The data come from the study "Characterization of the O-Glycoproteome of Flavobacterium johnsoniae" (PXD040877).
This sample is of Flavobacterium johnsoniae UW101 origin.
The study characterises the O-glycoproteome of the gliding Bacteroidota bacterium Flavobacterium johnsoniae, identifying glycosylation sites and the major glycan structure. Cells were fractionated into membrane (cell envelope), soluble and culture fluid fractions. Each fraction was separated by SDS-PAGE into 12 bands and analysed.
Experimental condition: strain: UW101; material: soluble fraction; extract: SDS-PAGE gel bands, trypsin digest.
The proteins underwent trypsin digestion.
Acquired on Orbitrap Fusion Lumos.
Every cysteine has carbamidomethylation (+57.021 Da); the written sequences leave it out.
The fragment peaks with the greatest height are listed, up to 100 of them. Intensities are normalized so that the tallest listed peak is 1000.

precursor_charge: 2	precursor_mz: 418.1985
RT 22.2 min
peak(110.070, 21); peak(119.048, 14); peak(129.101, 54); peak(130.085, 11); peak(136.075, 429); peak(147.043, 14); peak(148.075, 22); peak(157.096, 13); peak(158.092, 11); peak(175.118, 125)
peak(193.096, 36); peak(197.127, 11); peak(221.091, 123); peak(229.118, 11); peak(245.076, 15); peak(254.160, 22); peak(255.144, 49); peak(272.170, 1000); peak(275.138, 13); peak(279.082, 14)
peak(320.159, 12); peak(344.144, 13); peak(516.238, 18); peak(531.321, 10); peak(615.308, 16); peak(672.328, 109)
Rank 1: YGVEDPR, 99%
Modifications: none; Molecular formula: C36H54N10O13; Theoretical neutral mass: 834.3872 Da; From protein: Pesticidal protein Cry7Aa (Fjoh_4136, A5FCC3); Residues: 77-83; Protein's organism: Flavobacterium johnsoniae
Labelled peaks: [(129.101, "internal GV-CO"), (136.075, "immonium Y"), (157.096, "internal GV"), (158.092, "y1-NH3"), (175.118, "y1"), (193.096, "a2"), (221.091, "b2"), (229.118, "internal VE"), (245.076, "internal ED"), (254.160, "y2-H2O"), (255.144, "y2-NH3"), (272.170, "y2"), (320.159, "b3"), (344.144, "internal VED"), (516.238, "y4"), (615.308, "y5"), (672.328, "y6")]